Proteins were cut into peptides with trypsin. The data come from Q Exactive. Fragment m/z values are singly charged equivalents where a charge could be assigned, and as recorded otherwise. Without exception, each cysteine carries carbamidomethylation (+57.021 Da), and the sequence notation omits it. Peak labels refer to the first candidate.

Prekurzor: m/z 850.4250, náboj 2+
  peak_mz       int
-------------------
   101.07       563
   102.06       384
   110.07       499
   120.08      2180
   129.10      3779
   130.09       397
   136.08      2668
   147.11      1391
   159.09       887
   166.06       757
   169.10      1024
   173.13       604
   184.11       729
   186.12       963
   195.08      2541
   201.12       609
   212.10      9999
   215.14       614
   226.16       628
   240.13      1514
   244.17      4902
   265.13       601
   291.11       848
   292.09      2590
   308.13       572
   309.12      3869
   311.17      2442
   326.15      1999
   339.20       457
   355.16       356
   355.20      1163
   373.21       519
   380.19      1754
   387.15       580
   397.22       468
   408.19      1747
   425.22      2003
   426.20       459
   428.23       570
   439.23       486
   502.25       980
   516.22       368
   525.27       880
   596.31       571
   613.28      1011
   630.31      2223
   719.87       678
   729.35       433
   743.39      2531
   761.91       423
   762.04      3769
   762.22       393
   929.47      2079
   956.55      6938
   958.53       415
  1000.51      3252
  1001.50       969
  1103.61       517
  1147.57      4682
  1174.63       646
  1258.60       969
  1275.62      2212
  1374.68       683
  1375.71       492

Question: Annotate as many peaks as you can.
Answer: 147.11 = y1; 244.17 = y2; 373.21 = y3; 502.25 = y4; 630.31 = y5; 743.39 = y6; 929.47 = y7; 1000.51 = y8; 1147.57 = y9; 1275.62 = y10; 212.10 = b2; 326.15 = b3; 425.22 = b4; 129.10 = y1-H2O; 130.09 = y1-NH3; 226.16 = y2-H2O; 355.20 = y3-H2O; 613.28 = y5-NH3; 1258.60 = y10-NH3; 195.08 = b2-NH3; 308.13 = b3-H2O; 309.12 = b3-NH3; 408.19 = b4-NH3; 184.11 = a2; 397.22 = a4; 311.17 = int PNV; 387.15 = int QEE; 428.23 = int WLQ; 439.23 = int PNVQ; 101.07 = immonium Q; 102.06 = immonium E; 120.08 = immonium F; 159.09 = immonium W

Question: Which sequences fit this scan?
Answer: NPNVQFAWLQEEPK
Certainty: 99%

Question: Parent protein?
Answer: 2-oxoglutarate dehydrogenase subunit, putative (Tb11.47.0004, Q387A7), residues 935 to 948.

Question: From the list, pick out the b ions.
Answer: b2, b3 and b4.

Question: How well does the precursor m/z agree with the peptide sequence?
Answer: The calculated m/z equals 850.4256; accordingly, the error equals -0.7 ppm.

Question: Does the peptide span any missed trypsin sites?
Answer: No missed cleavages.